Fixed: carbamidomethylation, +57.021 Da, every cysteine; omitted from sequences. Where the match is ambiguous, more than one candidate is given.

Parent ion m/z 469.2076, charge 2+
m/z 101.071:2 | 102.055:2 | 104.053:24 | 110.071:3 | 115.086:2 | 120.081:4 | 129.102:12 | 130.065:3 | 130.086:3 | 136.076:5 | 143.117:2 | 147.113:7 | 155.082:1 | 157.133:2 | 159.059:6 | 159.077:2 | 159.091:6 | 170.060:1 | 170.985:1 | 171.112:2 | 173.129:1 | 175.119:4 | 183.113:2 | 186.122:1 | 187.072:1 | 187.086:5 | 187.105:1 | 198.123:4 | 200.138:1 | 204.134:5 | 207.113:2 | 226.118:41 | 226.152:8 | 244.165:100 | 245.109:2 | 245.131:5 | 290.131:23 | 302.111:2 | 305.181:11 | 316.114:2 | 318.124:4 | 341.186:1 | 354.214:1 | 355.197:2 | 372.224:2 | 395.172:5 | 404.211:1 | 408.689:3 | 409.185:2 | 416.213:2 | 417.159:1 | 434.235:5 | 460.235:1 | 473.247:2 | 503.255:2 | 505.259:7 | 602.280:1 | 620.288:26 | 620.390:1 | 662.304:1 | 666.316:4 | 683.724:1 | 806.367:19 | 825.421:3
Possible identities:
1. MWDAETGK, probability 99%
PTMs: none
Formula: C40H60N10O14S
Calculated mass: 936.4011 Da
Intensity explained: 40%
Protein: Eukaryotic translation initiation factor 3 subunit I (AXG93_4022s1010, A0A176VZ51)
Location: 172-179
Taxon: Marchantia polymorpha
Stretches of unproven order: A4-E5
Assignments:
147.113  y1
204.134  y2
305.181  y3
505.259  y5
620.288  y6
806.367  y7
318.124  b2
129.102  y1-H2O
130.086  y1-NH3
186.122  y2-H2O
187.105  y2-NH3
416.213  y4-H2O
602.280  y6-H2O
395.172  y7-NH3++
290.131  a2
316.114  internal DAE
417.159  internal DAET
102.055  imm(E)
104.053  imm(M)
159.091  imm(W)

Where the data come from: Sample source (organism): Marchantia polymorpha. The sample: run type: fraction series; material: thallus with rhizoids; pooled conditions: Tak-1, Tak-2, Mpfer-1, Mpmri-1; extract: strong cation exchange fractionation; fraction: SCX fraction 7. Proteins were proteolysed with trypsin. Spectra from Q Exactive Plus, fragmentation method HCD.